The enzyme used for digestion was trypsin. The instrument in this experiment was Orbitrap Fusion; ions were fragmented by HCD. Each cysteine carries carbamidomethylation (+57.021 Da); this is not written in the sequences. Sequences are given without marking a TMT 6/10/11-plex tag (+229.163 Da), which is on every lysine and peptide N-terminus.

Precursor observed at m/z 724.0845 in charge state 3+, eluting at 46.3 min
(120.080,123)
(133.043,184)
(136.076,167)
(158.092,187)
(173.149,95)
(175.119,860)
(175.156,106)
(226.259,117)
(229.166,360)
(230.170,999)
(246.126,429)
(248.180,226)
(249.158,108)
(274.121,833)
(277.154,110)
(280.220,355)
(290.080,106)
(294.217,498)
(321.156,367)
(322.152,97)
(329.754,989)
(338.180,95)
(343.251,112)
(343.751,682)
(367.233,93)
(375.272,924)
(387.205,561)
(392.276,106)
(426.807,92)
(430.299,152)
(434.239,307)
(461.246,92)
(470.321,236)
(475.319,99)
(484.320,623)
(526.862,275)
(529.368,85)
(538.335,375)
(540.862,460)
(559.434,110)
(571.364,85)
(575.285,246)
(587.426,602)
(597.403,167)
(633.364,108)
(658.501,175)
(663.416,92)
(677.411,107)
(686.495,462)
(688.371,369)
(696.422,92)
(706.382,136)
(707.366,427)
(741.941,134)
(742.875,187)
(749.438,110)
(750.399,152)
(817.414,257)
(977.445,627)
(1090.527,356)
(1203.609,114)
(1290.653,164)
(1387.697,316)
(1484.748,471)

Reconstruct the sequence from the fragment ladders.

From precursor m/z 724.0845 and charge 3+, the neutral mass comes to 2169.232 Da.

y ladder, starting at 19.018 for water plus a proton, read from the C-terminus:
y1 175.119: +156.101 = R
y(n) 461.246: +286.127 = an unassigned stretch
y(n) 575.285: +114.039 = N
y(n) 688.371: +113.086 = L/I
y(n) 817.414: +129.043 = E
y(n) 977.445: +160.031 = C(+57.02)
y(n) 1090.527: +113.082 = L/I
y(n) 1203.609: +113.082 = L/I
y(n) 1290.653: +87.044 = S
y(n) 1387.697: +97.044 = P
y(n) 1484.748: +97.051 = P
Subtract the last y ion from the whole peptide (MH+): 685.49 = a gap that may be K(+229.16) + V, after taking off the terminal +229.16 (this step gives no order)

b series, read from the N-terminus, beginning at a proton (1.007):
b1 587.426: +586.419 = K(+229.16) with the terminal +229.16
b2 686.495: +99.069 = V

Result: KVPPSLLCELN[gap 286.127]R, incomplete where a mass is shown. Read L as L or I.

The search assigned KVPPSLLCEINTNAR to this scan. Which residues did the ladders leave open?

Gap 286.127 -> TNA (286.128)
Its calculated mass is 2169.235 Da, and the precursor gives 2169.232.

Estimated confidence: 99%
Matched peaks: {"133.043": "immonium C(cam)", "158.092": "y1-NH3", "175.119": "y1", "230.170": "whole tag", "246.126": "internal-LC-CO", "274.121": "internal-LC", "290.080": "internal-CE", "294.217": "b1²⁺", "343.751": "b2²⁺", "387.205": "internal-LLC", "392.276": "b3²⁺", "461.246": "y4", "484.320": "b5²⁺", "540.862": "b6²⁺", "559.434": "a1", "575.285": "y5", "587.426": "b1", "597.403": "b7²⁺", "658.501": "a2", "686.495": "b2", "688.371": "y6", "741.941": "b9²⁺", "742.875": "y13²⁺", "817.414": "y7", "977.445": "y8", "1090.527": "y9", "1203.609": "y10", "1290.653": "y11", "1387.697": "y12", "1484.748": "y13"}